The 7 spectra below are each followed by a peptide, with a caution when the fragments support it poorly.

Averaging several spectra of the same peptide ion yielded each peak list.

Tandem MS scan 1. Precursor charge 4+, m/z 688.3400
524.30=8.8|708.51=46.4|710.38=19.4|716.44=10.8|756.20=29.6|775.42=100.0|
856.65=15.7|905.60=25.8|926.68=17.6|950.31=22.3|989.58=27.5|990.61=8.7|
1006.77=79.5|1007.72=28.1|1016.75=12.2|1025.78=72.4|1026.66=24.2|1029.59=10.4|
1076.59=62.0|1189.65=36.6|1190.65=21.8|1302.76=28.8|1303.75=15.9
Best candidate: EQAVPTIDADEAHALLSSGHGYVDVR [fairly high]
Formula: C118H184N34O42 | Intensity explained: 63% | Cleavages seen: 8 of 25 | Residues whose order the peaks leave open: E1-V4, P5-I7, D8-A12, H13-A14, S18-H20, G21-R26
Ion assignments: y6 = 708.51, y14^2 = 756.20, y22^3 = 775.42, y9 = 989.58, y9+i = 990.61, y19^2 = 1006.77, y10 = 1076.59, y11 = 1189.65, y11+i = 1190.65, y12 = 1302.76, y12+i = 1303.75

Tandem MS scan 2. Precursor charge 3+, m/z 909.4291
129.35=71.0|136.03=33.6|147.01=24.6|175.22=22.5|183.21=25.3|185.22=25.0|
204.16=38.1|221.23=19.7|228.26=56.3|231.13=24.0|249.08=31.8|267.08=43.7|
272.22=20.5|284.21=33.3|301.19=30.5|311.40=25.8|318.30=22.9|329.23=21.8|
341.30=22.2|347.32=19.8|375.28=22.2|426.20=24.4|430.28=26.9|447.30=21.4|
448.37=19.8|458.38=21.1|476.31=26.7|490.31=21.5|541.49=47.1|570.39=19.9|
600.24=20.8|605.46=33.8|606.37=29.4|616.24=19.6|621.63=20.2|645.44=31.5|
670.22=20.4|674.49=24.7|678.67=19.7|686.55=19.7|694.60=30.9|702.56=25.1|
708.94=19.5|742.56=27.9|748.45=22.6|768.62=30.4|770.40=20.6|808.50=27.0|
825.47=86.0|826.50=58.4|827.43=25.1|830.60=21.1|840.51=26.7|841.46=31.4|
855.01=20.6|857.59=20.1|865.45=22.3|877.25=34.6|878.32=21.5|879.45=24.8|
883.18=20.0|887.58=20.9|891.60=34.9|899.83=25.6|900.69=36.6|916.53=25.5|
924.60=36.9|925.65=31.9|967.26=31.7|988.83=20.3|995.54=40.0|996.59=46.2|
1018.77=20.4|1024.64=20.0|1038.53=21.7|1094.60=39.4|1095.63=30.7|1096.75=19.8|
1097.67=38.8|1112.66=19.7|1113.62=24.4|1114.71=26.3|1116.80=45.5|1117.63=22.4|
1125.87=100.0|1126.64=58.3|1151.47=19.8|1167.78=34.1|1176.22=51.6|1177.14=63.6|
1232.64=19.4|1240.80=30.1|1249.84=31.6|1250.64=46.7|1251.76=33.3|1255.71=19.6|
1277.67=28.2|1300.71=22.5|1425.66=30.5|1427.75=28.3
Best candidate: AGVFTGTC[+57.0215]TTN[+0.9840]LDHGVVAVGYGTENGK [high]
Formula: C116H180N32O42S | Intensity explained: 34% | Cleavages seen: 17 of 26 | Residues whose order the peaks leave open: A1-V3, T7-C8, N11-D13, H14-V16, G22-T23, G26-K27
Ion assignments: b2 or y1-18 = 129.35, immonium Y = 136.03, y2 = 204.16, b3 = 228.26, y3 = 318.30, a4 = 347.32, b4 = 375.28, y4-17 = 430.28, y4 = 447.30, b5-18 = 458.38, b5 = 476.31, y6 = 605.46, y19^3 = 645.44, y14^2 = 694.60, y7 = 768.62, y8 = 825.47, y8+i = 826.50, y18^2 = 916.53, y9 = 924.60, y19^2 = 967.26, y10 = 995.54, b10 = 996.59, y11 = 1094.60, y11+i = 1095.63, y21^2 = 1097.67, y22^2 = 1125.87

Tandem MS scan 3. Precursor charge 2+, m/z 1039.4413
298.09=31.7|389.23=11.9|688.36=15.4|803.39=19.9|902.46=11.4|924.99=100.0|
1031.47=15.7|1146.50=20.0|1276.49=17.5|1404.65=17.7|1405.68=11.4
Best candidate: DNPEAM[+15.9949]EEDEVDDIAEIK [fairly high]
Formula: C84H132N20O39S | Intensity explained: 82% | Cleavages seen: 8 of 17 | Residues whose order the peaks leave open: D1-N2, P3-M6, D13-A15, E16-K18
Ion assignments: y3 = 389.23, y6 = 688.36, y7 = 803.39, y8 = 902.46, y16^2 = 924.99, y9 = 1031.47, y10 = 1146.50, y12 = 1404.65, y12+i = 1405.68

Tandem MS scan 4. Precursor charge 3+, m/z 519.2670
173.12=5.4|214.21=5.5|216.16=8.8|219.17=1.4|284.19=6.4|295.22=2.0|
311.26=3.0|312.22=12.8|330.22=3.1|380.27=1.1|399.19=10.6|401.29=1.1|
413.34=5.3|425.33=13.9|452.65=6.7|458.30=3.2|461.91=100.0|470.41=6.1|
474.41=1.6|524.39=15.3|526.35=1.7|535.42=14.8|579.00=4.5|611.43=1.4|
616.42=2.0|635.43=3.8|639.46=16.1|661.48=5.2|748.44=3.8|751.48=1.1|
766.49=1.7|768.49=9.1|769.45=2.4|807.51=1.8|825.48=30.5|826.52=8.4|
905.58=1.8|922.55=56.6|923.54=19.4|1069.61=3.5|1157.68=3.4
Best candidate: ASQISFPGEDVLHR [high]
Formula: C68H106N20O22 | Intensity explained: 80% | Cleavages seen: 10 of 13 | Residues whose order the peaks leave open: A1-Q3, H13-R14
Ion assignments: y2-17 = 295.22, y2 = 312.22, y7^2 = 413.34, y3 = 425.33, y8^2 = 461.91, b5-17 = 470.41, y4 = 524.39, y9^2 = 535.42, y10^2 = 579.00, y11^2 = 635.43, y5 = 639.46, y6 = 768.49, y6+i = 769.45, y7 = 825.48, y7+i = 826.52, y8 = 922.55, y8+i = 923.54, y9 = 1069.61

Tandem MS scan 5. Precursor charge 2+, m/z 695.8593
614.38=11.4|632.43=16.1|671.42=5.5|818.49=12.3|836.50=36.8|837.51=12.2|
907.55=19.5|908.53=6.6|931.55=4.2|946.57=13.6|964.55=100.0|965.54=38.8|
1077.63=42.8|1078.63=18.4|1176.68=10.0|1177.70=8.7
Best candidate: DVVIGAGFSGHGFK [fairly high]
Formula: C64H95N17O18 | Intensity explained: 97% | Cleavages seen: 6 of 13 | Residues whose order the peaks leave open: D1-V2, G7-F8, S9-K14
Ion assignments: y6-18 = 614.38, y6 = 632.43, y8-18 or a9 = 818.49, y8 = 836.50, y8+i = 837.51, y9 = 907.55, y9+i = 908.53, y10-18 = 946.57, y10 = 964.55, y10+i = 965.54, y11 = 1077.63, y11+i = 1078.63, y12 = 1176.68, y12+i = 1177.70

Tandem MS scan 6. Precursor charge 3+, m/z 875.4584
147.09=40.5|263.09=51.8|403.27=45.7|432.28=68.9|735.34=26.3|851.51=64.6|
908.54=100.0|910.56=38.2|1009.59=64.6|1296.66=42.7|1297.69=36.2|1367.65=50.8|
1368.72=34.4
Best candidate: APYVDFLKPIIADGDTGFGGATATVK [low]
Ion assignments: y1 = 147.09, a4 = 403.27, y9 = 851.51, y10 = 908.54, y11 = 1009.59, y14 = 1296.66, y14+i = 1297.69, y15 = 1367.65, y15+i = 1368.72

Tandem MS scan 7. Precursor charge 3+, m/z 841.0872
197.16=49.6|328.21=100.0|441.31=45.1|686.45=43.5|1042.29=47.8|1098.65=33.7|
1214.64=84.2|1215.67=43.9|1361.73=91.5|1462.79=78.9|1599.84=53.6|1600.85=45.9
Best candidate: AGAQIADPVVHTFN[+0.9840]GQEVEVWPR [medium]; or AGAQIADPVVHTFNGQ[+0.9840]EVEVWPR [very low]
The site of the modification is ambiguous.
Ion assignments for the first candidate: b4 = 328.21, b5 = 441.31, y5 = 686.45, y10 = 1214.64, y10+i = 1215.67, y11 = 1361.73, y12 = 1462.79, y13 = 1599.84, y13+i = 1600.85

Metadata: The sample comes from Zea mays. Fragmentation technique: HCD. The fragment scans are low resolution (about ±0.5 m/z).